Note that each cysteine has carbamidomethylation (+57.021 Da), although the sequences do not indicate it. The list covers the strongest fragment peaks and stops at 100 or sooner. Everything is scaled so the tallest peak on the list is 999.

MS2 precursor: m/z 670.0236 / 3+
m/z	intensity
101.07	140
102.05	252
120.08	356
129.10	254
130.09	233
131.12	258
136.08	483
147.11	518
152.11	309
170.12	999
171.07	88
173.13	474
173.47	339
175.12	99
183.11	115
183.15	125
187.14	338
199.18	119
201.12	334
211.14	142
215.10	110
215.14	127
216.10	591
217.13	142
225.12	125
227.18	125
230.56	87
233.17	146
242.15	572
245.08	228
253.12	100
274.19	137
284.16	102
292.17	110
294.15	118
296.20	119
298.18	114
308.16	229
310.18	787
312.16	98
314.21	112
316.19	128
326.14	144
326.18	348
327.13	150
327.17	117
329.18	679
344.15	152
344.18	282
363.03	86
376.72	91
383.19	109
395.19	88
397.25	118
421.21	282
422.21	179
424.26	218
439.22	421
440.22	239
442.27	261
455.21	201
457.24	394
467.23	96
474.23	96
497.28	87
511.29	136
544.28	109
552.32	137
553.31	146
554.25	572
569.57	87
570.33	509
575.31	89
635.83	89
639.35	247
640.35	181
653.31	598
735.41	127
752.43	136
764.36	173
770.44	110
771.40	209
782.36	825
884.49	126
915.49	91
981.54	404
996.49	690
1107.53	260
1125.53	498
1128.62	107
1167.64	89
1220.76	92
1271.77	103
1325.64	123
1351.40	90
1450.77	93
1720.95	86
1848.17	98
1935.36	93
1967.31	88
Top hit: LQSQLLSIEK[+86.0368]EVDEYK
P(correct): 0.90
Modifications: hydroxyisobutyrylation on K10
Theoretical neutral mass: 2007.0412 Da
Mass error: +3.9 ppm
Bond coverage: 14 of 15
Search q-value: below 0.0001
Observed mass: 2007.049 Da
Identified fragments: 147.11 -> y1, 310.18 -> y2, 439.22 -> y3, 554.25 -> y4, 653.31 -> y5, 782.36 -> y6, 996.49 -> y7, 1125.53 -> y8, 1325.64 -> y10, 242.15 -> b2, 329.18 -> b3, 457.24 -> b4, 570.33 -> b5, 770.44 -> b7, 129.10 -> y1-H2O, 130.09 -> y1-NH3, 292.17 -> y2-H2O, 421.21 -> y3-H2O, 1107.53 -> y8-H2O, 225.12 -> b2-NH3, 312.16 -> b3-NH3, 440.22 -> b4-NH3, 552.32 -> b5-H2O, 752.43 -> b7-H2O, 173.13 -> internal-LS-CO, 183.11 -> internal-LS-H2O, 199.18 -> internal-LL-CO, 201.12 -> internal-LS, 215.10 -> internal-VD, 216.10 -> internal-QS, 227.18 -> internal-LL, 245.08 -> internal-DE, 296.20 -> internal-LLS-H2O, 314.21 -> internal-LLS, 316.19 -> internal-EK[+86.0368]-CO, 326.14 -> internal-EVD-H2O, 344.15 -> internal-EVD, 344.18 -> internal-EK[+86.0368], 442.27 -> internal-SQLL, 101.07 -> imm Q, 102.05 -> imm E, 136.08 -> imm Y

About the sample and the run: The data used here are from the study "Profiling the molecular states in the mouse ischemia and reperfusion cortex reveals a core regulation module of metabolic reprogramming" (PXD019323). Organism of origin: Mus musculus. The enzyme used for digestion was trypsin. Instrument: Q Exactive Plus (fragmentation by HCD).